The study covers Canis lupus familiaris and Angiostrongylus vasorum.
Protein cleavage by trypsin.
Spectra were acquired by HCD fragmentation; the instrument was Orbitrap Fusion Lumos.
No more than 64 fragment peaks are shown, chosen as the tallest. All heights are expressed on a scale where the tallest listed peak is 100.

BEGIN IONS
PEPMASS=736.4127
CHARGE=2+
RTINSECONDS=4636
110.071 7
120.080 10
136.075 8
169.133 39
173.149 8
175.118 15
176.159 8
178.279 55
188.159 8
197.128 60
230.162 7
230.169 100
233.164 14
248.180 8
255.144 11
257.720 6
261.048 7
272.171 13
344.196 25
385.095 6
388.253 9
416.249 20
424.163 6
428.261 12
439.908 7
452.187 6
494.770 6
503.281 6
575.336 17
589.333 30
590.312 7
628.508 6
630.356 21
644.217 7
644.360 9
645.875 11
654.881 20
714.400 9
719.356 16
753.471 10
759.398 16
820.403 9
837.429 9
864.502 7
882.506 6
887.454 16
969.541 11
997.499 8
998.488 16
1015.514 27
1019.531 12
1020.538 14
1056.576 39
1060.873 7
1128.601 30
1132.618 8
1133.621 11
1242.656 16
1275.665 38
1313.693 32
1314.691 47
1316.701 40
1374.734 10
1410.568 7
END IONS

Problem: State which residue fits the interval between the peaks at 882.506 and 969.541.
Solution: Subtraction gives 87.035, which matches the residue mass of serine (S) (87.032).

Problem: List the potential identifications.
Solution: (tmt)-WSSETK(tmt)LY
Estimated confidence: confident, 99%

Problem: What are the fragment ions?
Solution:
- 136.075: Imm-Y
- 230.169: tag ion
- 388.253: a1
- 416.249: b1
- 503.281: b2
- 589.333: b6^2
- 590.312: b3
- 645.875: b7^2
- 719.356: b4
- 753.471: y4
- 820.403: b5
- 864.502: y5-18
- 882.506: y5
- 969.541: y6
- 1056.576: y7

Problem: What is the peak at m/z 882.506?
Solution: m/z 882.506 = y5; the last 5 residues (ETKLY), charge 1+.

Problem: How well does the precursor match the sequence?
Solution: Since the calculated m/z is 736.4135, the error works out to -1.1 ppm.